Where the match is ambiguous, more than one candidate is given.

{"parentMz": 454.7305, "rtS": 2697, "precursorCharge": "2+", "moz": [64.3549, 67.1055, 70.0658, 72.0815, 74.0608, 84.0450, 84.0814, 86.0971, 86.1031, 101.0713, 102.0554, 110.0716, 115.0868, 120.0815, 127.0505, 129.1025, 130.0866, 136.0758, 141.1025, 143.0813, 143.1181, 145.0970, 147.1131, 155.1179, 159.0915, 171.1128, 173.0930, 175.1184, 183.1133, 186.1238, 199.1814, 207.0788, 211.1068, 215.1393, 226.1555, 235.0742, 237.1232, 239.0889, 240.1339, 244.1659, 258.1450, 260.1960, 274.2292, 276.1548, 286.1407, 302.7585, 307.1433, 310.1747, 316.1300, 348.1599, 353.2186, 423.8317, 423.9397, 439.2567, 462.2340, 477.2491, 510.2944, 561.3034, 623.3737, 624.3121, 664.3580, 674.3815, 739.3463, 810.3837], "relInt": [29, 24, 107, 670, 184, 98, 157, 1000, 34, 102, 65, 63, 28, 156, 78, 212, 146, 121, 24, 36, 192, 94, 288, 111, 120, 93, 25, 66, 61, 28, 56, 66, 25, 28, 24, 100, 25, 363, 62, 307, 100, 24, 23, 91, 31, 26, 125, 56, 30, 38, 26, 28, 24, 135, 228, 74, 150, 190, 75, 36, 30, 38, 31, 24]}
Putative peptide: M[+15.9949]SLVWEK
Assignment confidence: 99%
Modifications: oxidation on M1
Calculated mass: 907.4473 Da
Mass error: -1.0 ppm
Intensity explained: 51%
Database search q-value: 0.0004
Source protein: dihydropyrimidinase (CRMP, Q8IPQ2)
Protein positions: 371-377
Protein's organism: Drosophila melanogaster
Observed mass: 907.446 Da
Stretches of unproven order: M1-S2
Annotation: 147.11 = y1 +K, 276.15 = y2 +E, 462.23 = y3 +W, 561.30 = y4 +V, 674.38 = y5 +L, 235.07 = b2 +M[+15.9949]S, 348.16 = b3 +L, 129.10 = y1-H2O, 130.09 = y1-NH3, 258.15 = y2-H2O, 207.08 = a2, 316.13 = int. WE, 72.08 = imm(V), 84.05 = imm(E-H2O), 84.08 = imm(K-NH3), 86.10 = imm(L/I), 102.06 = imm(E), 159.09 = imm(W)

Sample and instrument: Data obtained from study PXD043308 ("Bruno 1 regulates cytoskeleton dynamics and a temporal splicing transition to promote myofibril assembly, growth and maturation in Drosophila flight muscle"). Sample origin: Drosophila melanogaster. Experimental condition: material: flight muscle. Enzymatic digestion was performed using trypsin. The mass spectrometer used was Q Exactive HF, with HCD as the fragmentation method.